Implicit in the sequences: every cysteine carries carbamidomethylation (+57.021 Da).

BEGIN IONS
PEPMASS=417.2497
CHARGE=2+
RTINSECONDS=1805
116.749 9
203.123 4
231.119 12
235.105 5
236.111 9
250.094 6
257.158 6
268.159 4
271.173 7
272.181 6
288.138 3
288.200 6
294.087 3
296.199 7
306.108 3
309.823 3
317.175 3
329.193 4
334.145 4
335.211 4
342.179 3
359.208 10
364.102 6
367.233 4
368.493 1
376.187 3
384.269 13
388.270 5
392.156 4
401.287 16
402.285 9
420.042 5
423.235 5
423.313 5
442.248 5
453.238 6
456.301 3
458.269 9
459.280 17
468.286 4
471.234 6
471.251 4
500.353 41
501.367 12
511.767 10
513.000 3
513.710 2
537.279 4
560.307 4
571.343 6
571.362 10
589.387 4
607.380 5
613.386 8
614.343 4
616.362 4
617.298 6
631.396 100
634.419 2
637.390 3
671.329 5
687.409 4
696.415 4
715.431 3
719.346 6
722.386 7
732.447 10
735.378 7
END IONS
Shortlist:
#1 TTMVLLR, 0.99
Molecular formula: C36H68N10O10S | Theoretical neutral mass: 832.4841 Da | Explained intensity: 36% | Backbone bonds with an ion: 5 of 6 | Taxon: Brucella abortus
Matched peaks: 631.40: y5 | 500.35: y4 | 401.29: y3 | 732.45: y6 | 271.17: y2-17 | 288.20: y2 | 334.15: b3 | 715.43: y6-17

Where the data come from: The biological source of the sample is Brucella abortus. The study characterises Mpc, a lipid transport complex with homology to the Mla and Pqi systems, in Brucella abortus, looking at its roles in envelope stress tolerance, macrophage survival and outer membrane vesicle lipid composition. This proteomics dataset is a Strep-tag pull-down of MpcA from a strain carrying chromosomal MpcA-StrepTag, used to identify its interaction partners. The sample: material: cell lysate; extract: Strep-tag affinity pull-down of MpcA (MagStrep XT beads). For digestion, trypsin was used. Spectra were acquired on timsTOF Pro.